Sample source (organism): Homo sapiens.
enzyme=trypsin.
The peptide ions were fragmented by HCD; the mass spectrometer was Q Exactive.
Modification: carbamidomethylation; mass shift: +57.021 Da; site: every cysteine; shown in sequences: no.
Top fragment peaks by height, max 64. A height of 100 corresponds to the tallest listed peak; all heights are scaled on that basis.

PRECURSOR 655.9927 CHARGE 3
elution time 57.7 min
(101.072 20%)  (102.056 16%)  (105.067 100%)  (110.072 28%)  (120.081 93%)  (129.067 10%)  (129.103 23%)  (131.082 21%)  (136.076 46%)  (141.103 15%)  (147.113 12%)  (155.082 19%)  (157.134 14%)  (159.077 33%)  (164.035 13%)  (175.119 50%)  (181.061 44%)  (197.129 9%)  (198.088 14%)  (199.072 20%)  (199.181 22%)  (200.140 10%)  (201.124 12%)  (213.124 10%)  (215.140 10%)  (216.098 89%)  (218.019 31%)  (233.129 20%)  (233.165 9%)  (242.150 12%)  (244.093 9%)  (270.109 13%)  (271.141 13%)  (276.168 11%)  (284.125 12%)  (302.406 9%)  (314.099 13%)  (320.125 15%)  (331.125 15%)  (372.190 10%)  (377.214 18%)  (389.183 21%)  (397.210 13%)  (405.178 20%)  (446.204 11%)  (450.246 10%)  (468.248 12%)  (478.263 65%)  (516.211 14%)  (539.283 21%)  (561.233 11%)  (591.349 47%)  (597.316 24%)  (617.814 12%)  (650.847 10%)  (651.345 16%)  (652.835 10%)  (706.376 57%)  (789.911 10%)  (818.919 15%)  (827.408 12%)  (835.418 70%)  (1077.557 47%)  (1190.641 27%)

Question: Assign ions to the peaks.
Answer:
101.072: Imm-Q
102.056: Imm-E
136.076: Imm-Y
155.082: int(GP)
175.119: y1
197.129: int(IT-H2O)
198.088: b2-H2O
199.072: b2-NH3
215.140: int(IT)
216.098: b2
242.150: int(QI)
244.093: int(QD)
270.109: int(DGP)
276.168: y2
314.099: b3-NH3
331.125: b3
372.190: int(K[GG]E)
377.214: y3
389.183: int(PYQ)
446.204: int(GPYQ)
478.263: y4
539.283: y8^2
591.349: y5
650.847: y10-H2O^2
651.345: y10-NH3^2
706.376: y6
789.911: y12^2
835.418: y7
1077.557: y8
1190.641: y9

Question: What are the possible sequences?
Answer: SQDGPYQIK[GG]EDITTTR 0.99

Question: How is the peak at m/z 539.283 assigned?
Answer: The ion at m/z 539.283 is y8^2, corresponding to the last 8 residues (KEDITTTR), charge 2+.

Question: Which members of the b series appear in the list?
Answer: b2 and b3.

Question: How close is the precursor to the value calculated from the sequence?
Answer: Calculated m/z: 655.9886; error: +6.3 ppm.

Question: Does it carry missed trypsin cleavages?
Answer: Zero missed sites.